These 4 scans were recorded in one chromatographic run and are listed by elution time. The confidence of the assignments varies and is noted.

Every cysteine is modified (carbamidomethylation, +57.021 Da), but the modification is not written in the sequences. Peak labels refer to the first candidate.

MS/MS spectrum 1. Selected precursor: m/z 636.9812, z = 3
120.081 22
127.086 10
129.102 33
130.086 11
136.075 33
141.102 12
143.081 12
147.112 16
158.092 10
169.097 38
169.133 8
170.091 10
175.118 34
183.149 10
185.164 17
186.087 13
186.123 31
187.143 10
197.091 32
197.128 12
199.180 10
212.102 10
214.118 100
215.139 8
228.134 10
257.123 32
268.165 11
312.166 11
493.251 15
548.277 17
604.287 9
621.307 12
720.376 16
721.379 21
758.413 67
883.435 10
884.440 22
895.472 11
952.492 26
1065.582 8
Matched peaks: 175.118 -> y1, 548.277 -> y6, 758.413 -> y8, 895.472 -> y9, 952.492 -> y10, 1065.582 -> y11, 214.118 -> b2, 158.092 -> y1-NH3, 197.091 -> b2-NH3, 186.123 -> a2, 186.087 -> int(GGA), 268.165 -> int(PIG)
Best candidate: VNVN[+0.9840]GGACALGHPIGATGSR
Certainty: strong, 90%

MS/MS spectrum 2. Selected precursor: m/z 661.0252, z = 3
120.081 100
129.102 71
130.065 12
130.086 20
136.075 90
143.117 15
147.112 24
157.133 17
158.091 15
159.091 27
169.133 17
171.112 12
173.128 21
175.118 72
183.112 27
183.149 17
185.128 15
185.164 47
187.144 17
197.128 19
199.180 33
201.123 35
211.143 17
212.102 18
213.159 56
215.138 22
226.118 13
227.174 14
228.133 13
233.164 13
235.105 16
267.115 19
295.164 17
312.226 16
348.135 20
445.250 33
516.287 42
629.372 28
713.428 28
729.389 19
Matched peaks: 175.118 -> y1, 445.250 -> y5, 516.287 -> y6, 629.372 -> y7, 213.159 -> b2, 312.226 -> b3, 158.091 -> y1-NH3, 185.164 -> a2
Best candidate: VLVVGNPCNTNALIAGAAAR
Certainty: strong, 90%

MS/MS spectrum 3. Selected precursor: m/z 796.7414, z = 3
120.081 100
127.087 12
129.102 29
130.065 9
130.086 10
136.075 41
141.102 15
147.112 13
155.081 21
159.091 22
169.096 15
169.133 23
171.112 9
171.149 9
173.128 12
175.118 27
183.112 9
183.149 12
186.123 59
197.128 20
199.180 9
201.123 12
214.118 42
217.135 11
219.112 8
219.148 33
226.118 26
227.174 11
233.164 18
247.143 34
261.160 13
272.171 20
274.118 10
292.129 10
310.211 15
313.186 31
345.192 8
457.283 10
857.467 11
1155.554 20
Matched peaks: 175.118 -> y1, 272.171 -> y2, 1155.554 -> y10, 214.118 -> b2, 313.186 -> b3, 186.123 -> a2, 226.118 -> int(PGA), 120.081 -> imm F
Best candidate: NVVVFSLPGAFTPTCSTSHLPR at M+1
Certainty: weak, 60%
Alternative assignments: anything else (weak, 40%)

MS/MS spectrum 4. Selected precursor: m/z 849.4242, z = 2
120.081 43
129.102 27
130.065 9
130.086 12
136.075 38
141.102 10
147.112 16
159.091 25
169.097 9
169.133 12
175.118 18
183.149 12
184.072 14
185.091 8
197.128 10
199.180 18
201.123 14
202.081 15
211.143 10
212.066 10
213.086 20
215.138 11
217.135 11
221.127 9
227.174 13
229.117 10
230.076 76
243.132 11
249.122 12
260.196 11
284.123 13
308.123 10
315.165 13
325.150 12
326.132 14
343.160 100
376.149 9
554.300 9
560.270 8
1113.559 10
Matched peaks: 147.112 -> y1, 260.196 -> y2, 554.300 -> y4, 1113.559 -> y9, 230.076 -> b2, 343.160 -> b3, 129.102 -> y1-H2O, 130.086 -> y1-NH3, 212.066 -> b2-H2O, 325.150 -> b3-H2O, 326.132 -> b3-NH3, 202.081 -> a2, 315.165 -> a3, 185.091 -> int(PD-CO), 199.180 -> int(LL-CO), 201.123 -> int(DL-CO), 213.086 -> int(PD), 215.138 -> int(LE-CO), 227.174 -> int(LL), 229.117 -> int(DL), 243.132 -> int(LE), 376.149 -> int(PDY), 560.270 -> int(PDYLA), 136.075 -> imm Y
Best candidate: NDLLEPDYLAYMLK
Certainty: strong, 90%

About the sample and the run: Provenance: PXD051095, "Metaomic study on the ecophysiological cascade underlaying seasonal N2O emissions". Recorded for this sample: organism: wastewater treatment plant microbial community; extract: total protein, tryptic peptides. The digest was prepared with trypsin. Acquired on Q Exactive Plus with HCD.